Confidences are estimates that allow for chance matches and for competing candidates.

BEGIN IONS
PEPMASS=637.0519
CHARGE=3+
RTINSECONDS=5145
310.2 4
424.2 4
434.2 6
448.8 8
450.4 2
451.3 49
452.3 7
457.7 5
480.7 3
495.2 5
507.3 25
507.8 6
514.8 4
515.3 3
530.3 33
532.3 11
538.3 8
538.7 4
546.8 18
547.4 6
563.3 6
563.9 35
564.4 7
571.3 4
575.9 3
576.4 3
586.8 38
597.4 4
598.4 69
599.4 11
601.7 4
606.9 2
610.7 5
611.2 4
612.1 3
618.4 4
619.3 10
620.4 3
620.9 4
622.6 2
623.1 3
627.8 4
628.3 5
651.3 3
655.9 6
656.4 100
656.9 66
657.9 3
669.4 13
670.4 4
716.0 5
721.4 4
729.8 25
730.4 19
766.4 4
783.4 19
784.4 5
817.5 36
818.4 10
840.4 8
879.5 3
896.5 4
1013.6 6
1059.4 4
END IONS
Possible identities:
- (tmtpro)-IEAAQPVLNAFK(tmtpro) | very high
Backbone bonds with an ion: 9 of 11; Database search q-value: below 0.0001; Measured neutral mass: 1908.134 Da; Order not shown by the fragments: I1-E2, A4-Q5
Fragment annotation: {"451.3": "y1 +K(tmtpro)", "598.4": "y2 +F", "669.4": "y3 +A", "783.4": "y4 +N", "546.8": "y7^2 +PVL", "547.4": "b2 +(tmtpro)-IE", "618.4": "b3 +A", "817.5": "b5 +AQ", "457.7": "b6^2 +P", "1013.6": "b7 +V", "507.3": "b7^2", "563.9": "b8^2 +L", "620.9": "b9^2 +N", "656.4": "b10^2 +A", "729.8": "b11^2 +F", "766.4": "y4-17", "879.5": "y5-17", "538.3": "y7-17^2 or y7-18^2", "452.3": "y1 isotope", "599.4": "y2 isotope", "670.4": "y3 isotope", "784.4": "y4 isotope", "818.4": "b5 isotope"}

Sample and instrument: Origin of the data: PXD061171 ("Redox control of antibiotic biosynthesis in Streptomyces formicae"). Organism of origin: Streptomyces formicae. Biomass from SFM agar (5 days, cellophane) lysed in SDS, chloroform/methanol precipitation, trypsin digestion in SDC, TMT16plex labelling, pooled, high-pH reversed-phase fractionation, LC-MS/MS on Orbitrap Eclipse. Sample conditions: material: whole-cell biomass; medium: SFM agar; time: 5 days growth. Protease for the digest: trypsin. Setup: Orbitrap Eclipse, CID. Fragment masses are of low resolution, good to about 0.5 m/z.